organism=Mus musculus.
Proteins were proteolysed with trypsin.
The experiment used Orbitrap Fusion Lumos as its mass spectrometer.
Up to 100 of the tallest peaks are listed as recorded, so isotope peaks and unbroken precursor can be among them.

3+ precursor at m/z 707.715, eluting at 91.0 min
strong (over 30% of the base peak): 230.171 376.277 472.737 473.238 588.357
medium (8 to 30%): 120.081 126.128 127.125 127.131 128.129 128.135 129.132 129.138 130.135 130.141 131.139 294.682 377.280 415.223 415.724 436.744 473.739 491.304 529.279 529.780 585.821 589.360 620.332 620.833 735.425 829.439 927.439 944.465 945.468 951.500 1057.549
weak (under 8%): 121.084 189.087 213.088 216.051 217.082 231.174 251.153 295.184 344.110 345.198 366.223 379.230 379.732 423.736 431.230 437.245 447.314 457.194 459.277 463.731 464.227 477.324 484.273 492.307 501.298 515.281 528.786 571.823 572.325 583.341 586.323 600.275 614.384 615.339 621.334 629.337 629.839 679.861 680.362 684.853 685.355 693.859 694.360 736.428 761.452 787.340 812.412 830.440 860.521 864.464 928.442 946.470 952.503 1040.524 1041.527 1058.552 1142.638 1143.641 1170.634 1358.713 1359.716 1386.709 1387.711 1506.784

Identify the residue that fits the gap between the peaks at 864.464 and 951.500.
The residue mass of serine (S) is 87.032, which matches the gap of 87.036.

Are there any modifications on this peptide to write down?
Yes: a TMT 6/10/11-plex tag on the N-terminus and a TMT 6/10/11-plex tag on K14.

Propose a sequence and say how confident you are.
[+229.1629]-DRVNDDLISEFPDK[+229.1629] (confident, 99%)

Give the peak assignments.
376.28: y1
491.30: y2
588.36: y3
294.68: y3 2+
735.43: y4
864.46: y5
951.50: y6
345.20: b1
501.30: b2
251.15: b2 2+
829.44: b5
415.22: b5 2+
944.47: b6
472.74: b6 2+
1057.55: b7
529.28: b7 2+
1170.63: b8
585.82: b8 2+
629.34: b9 2+
1386.71: b10
693.86: b10 2+
423.74: y5-H2O 2+
484.27: b2-NH3
583.34: b3-NH3
812.41: b5-NH3
927.44: b6-NH3
463.73: b6-H2O 2+
1040.52: b7-NH3
620.33: b9-H2O 2+
684.85: b10-H2O 2+
1142.64: a8
1358.71: a10
189.09: internal-SE-CO
213.09: internal-PD
217.08: internal-SE
120.08: immonium F
230.17: cleaved tag
126.13: reporter
127.13: reporter
127.13: reporter
128.13: reporter
128.14: reporter
129.13: reporter
129.14: reporter
130.14: reporter
130.14: reporter
131.14: reporter
121.08: immonium F iso1
231.17: cleaved tag iso1
295.18: y3 2+ iso1
377.28: y1 iso1
415.72: b5 2+ iso1
473.24: b6 2+ iso1
473.74: b6 2+ iso2
492.31: y2 iso1
529.78: b7 2+ iso1
586.32: b8 2+ iso1
589.36: y3 iso1
620.83: b9-H2O 2+ iso1
621.33: b9-H2O 2+ iso2
629.84: b9 2+ iso1
685.36: b10-H2O 2+ iso1
694.36: b10 2+ iso1
736.43: y4 iso1
830.44: b5 iso1
928.44: b6-NH3 iso1
945.47: b6 iso1
946.47: b6 iso2
952.50: y6 iso1
1041.53: b7-NH3 iso1
1058.55: b7 iso1
1143.64: a8 iso1
1359.72: a10 iso1
1387.71: b10 iso1

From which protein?
Disks large homolog 1 (Dlg1, Q811D0), residues 726 to 739.

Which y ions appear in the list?
y1, y2, y3, y4, y5 and y6.